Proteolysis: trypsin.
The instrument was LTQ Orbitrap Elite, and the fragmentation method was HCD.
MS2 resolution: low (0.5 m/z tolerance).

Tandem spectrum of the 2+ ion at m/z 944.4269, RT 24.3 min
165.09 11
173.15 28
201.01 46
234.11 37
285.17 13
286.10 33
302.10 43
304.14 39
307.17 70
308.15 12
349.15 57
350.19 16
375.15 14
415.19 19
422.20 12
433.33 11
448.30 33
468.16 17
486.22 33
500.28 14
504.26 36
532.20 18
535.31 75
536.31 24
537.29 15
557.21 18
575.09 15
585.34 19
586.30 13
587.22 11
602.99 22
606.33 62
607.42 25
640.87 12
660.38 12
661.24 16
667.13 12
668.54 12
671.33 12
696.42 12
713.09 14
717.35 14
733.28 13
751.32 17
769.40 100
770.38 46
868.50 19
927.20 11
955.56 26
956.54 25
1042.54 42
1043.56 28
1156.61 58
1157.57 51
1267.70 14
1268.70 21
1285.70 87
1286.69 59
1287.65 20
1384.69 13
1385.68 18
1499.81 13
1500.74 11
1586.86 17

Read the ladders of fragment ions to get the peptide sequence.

In neutral form, the 2+ precursor at m/z 944.4269 has a mass of 1886.839 Da.

In the y series, reading runs from the C-terminus and begins at water plus a proton (19.018):
y2 234.11: +215.09 = possibly K/Q + S, or N + T (order not shown)
y3 349.15: +115.04 = D
y4 448.30: +99.15 = V
y5 535.31: +87.01 = S
y6 606.33: +71.02 = A
y7 769.40: +163.07 = Y
y8 868.50: +99.10 = V
y9 955.56: +87.06 = S
y10 1042.54: +86.98 = S
y11 1156.61: +114.07 = N
y12 1285.70: +129.09 = E
y13 1384.69: +98.99 = V
y14 1499.81: +115.12 = D
y15 1586.86: +87.05 = S
Step from the final y ion to the whole peptide (MH+): 300.99 = possibly D + W (order not shown)

b ladder from the N-terminus, baseline proton = 1.007:
b2 201.01: +200.00 = possibly A + E, or C + P, or L/I + S, or T + V (order not shown)
b3 302.10: +101.09 = T
b5 504.26: +202.16 = possibly A + M, or C + V, or D + S, or T + T (order not shown)

Combined: [200.00]TSDVENSSVYASVD[215.09]. These steps give only the mass of each gap.

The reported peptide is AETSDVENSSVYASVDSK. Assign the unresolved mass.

AE accounts for the 200.00 gap (calc. 200.080).
SK accounts for the 215.09 gap (calc. 215.127).
Peptide mass: 1886.838 Da (calculated).

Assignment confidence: 99%
Peak identities: a2+ 173.15 | b2+ 201.01 | y2+ 234.11 | b3-NH3+ 285.17 | b3+ 302.10 | y3+ 349.15 | y3+ isotope 350.19 | y4+ 448.30 | b5-H2O+ 486.22 | b5+ 504.26 | y5+ 535.31 | y5+ isotope 536.31 | b6-H2O+ 585.34 | y6+ 606.33 | y6+ isotope 607.42 | y7-H2O+ 751.32 | y7+ 769.40 | y7+ isotope 770.38 | y8+ 868.50 | y9+ 955.56 | y10+ 1042.54 | y10+ isotope 1043.56 | y11+ 1156.61 | y11+ isotope 1157.57 | y12-H2O+ 1267.70 | y12+ 1285.70 | y12+ isotope 1286.69 | y13+ 1384.69 | y14+ 1499.81 | y14+ isotope 1500.74 | y15+ 1586.86